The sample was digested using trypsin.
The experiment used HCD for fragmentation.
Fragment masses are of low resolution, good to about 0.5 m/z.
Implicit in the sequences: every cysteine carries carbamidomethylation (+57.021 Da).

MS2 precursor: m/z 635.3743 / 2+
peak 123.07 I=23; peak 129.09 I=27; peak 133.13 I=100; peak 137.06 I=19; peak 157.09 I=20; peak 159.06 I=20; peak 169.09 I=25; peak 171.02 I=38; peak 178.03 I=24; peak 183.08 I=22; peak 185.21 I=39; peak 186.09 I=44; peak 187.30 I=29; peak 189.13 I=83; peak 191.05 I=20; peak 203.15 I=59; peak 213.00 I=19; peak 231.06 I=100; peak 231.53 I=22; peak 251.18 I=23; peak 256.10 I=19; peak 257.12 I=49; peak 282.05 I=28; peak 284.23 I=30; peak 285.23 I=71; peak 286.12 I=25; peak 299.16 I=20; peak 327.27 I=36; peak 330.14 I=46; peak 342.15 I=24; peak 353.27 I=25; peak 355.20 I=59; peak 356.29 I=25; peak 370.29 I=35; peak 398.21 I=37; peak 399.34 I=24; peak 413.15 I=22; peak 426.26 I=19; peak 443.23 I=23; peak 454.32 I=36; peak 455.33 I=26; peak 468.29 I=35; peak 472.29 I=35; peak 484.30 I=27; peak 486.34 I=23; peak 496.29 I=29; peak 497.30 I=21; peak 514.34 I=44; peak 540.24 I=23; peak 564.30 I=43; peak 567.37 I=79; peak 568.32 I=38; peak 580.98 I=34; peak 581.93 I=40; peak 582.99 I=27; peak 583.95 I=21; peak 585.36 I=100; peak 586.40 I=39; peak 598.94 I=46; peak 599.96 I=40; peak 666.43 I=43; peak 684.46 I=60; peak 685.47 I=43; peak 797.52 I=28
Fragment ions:
b2 231.06
b6 585.36
y2 189.13
b6-H2O 567.37
b7 684.46
a2 203.15
b3 330.14
b5 514.34
b7-H2O 666.43
y8 685.47
y7 586.40
b6-H2O M+1 568.32
y4-H2O 327.27
b5-H2O 496.29
b8 797.52
a5 486.34
b4 443.23
Possible sequences:
1. TEVLAAVIAGGVIG (high, 99%)
Elemental formula: C57H100N14O18 | Share of listed intensity explained: 37% | Measured neutral mass: 1268.734 Da | Termini: one end was not made by the enzyme | Order not fixed by the main ion series: T1-E2, A9-V12, I13-G14